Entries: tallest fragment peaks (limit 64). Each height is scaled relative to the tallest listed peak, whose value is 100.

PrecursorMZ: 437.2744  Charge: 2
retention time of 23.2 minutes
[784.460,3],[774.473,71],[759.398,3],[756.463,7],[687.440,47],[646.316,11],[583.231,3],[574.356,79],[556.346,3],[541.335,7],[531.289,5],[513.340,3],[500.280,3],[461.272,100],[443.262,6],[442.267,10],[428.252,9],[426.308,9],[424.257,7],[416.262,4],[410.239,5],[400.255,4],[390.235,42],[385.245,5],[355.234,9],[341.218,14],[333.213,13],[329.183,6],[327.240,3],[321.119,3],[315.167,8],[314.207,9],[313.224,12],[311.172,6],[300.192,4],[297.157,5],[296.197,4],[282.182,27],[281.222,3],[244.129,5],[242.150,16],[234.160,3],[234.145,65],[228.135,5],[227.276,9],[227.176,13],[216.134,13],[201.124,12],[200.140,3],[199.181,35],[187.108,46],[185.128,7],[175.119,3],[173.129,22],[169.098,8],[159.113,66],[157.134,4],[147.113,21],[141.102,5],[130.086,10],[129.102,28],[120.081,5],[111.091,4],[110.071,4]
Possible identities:
1. VSLIAGVSK | 99%
Chemical formula: C39H72N10O12 | Precursor mass error: +1.3 ppm | Explained intensity: 85%
Peaks accounted for: 129.102 y1-H2O | 130.086 y1-NH3 | 147.113 y1 | 157.134 int. IA-CO | 159.113 a2 | 169.098 b2-H2O | 173.129 int. SL-CO | 185.128 int. IA | 187.108 b2 | 199.181 int. LI-CO | 201.124 int. SL | 216.134 y2-H2O | 227.176 int. LI | 228.135 int. AGV | 234.145 y2 | 242.150 int. IAG | 244.129 int. GVS | 282.182 b3-H2O | 296.197 int. SLI-H2O | 300.192 b3 | 314.207 int. SLI | 315.167 int. AGVS | 333.213 y3 | 341.218 int. IAGV | 355.234 int. LIAG | 385.245 int. SLIA | 390.235 y4 | 443.262 y5-H2O | 461.272 y5 | 513.340 a6 | 541.335 b6 | 556.346 y6-H2O | 574.356 y6 | 687.440 y7 | 756.463 y8-H2O | 774.473 y8

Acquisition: Digestion was done with trypsin. Note that fragmentation was by HCD.